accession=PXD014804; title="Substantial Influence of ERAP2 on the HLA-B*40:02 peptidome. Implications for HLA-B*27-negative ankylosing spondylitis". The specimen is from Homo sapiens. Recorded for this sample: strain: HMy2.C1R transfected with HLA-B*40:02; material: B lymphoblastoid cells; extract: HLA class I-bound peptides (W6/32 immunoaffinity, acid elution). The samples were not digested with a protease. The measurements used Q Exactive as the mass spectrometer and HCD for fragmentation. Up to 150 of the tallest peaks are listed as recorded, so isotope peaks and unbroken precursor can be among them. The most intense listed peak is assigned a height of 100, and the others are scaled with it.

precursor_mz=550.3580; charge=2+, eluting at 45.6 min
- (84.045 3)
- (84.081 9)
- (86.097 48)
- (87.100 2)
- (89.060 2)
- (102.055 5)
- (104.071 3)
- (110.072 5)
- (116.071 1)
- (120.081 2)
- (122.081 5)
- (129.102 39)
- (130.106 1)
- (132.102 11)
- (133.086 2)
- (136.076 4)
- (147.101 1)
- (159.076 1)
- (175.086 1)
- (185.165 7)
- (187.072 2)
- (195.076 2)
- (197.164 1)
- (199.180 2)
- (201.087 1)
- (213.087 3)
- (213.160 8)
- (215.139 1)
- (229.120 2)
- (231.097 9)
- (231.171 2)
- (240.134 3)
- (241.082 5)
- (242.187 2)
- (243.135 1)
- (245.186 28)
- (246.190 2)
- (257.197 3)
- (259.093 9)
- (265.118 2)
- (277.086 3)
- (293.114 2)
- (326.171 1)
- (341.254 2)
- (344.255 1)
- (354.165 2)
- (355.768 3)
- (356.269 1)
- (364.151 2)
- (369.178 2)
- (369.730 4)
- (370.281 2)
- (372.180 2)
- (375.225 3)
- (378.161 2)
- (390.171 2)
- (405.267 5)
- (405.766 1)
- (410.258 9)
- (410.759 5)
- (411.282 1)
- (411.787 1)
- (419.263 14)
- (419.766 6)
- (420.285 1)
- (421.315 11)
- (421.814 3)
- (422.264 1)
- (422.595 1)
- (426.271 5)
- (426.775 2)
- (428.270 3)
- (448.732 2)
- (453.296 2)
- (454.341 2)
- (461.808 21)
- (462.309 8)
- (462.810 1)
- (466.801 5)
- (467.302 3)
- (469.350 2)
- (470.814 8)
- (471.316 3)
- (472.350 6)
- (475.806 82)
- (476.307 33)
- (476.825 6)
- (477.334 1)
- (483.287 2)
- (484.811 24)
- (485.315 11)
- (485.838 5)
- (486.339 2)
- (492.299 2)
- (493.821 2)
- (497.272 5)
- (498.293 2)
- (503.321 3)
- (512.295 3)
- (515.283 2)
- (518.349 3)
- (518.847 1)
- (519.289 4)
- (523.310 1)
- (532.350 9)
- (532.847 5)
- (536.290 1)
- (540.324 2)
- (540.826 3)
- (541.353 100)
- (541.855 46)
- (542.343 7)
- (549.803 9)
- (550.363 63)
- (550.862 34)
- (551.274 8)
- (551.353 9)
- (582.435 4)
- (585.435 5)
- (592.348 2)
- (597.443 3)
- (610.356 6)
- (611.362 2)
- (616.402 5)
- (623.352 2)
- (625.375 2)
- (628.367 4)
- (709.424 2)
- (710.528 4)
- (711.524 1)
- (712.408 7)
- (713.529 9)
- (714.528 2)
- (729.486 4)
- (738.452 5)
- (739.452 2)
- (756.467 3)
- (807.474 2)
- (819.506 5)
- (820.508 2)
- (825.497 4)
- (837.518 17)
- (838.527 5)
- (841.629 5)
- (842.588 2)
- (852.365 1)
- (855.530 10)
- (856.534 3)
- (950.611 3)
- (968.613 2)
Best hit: EEKKIKVIL
Confidence in the match: 0.99
Lower-ranked matches: -
Precursor error: +0.2 ppm | Organism: Homo sapiens | Neutral mass: 1098.701 Da | Order taken from the database: none
Fragment annotation:
132.102 → y1
245.186 → y2
344.255 → y3
472.350 → y4
585.435 → y5
713.529 → y6
841.629 → y7
421.315 → y7(2+)
485.838 → y8(2+)
259.093 → b2
515.283 → b4
628.367 → b5
756.467 → b6
855.530 → b7
428.270 → b7(2+)
968.613 → b8
484.811 → b8(2+)
454.341 → y4-H2O
241.082 → b2-H2O
369.178 → b3-H2O
497.272 → b4-H2O
610.356 → b5-H2O
738.452 → b6-H2O
369.730 → b6-H2O(2+)
837.518 → b7-H2O
419.263 → b7-H2O(2+)
950.611 → b8-H2O
475.806 → b8-H2O(2+)
102.055 → a1
231.097 → a2
541.353 → prec-H2O(2+)
550.363 → prec(2+)
185.165 → VI-CO internal
213.160 → VI internal
242.187 → KI internal
257.197 → KK internal
341.254 → IKV internal
370.281 → KKI internal
469.350 → KIKV internal
84.045 → imm E-H2O
84.081 → imm K-NH3
86.097 → imm L/I
87.100 → imm L/I isotope
246.190 → y2 isotope
419.766 → b7-H2O(2+) isotope
421.814 → y7(2+) isotope
476.307 → b8-H2O(2+) isotope
485.315 → b8(2+) isotope
486.339 → y8(2+) isotope
541.855 → prec-H2O(2+) isotope
550.862 → prec(2+) isotope
611.362 → b5-H2O isotope
714.528 → y6 isotope
739.452 → b6-H2O isotope
838.527 → b7-H2O isotope
856.534 → b7 isotope